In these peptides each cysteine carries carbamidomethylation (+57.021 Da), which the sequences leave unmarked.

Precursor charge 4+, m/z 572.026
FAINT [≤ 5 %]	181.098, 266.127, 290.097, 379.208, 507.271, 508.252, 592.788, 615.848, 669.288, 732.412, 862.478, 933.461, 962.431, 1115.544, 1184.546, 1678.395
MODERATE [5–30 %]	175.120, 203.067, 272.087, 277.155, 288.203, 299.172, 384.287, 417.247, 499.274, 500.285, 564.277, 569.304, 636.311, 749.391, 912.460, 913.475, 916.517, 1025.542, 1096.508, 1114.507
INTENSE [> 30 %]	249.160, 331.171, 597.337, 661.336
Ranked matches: unknown
Measured neutral mass: 2284.075 Da

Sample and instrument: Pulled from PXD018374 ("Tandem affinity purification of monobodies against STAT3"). The material is from Homo sapiens. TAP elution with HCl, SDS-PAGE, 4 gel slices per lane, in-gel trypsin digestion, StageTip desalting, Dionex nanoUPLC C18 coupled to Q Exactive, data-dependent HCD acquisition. Spectra from Q Exactive.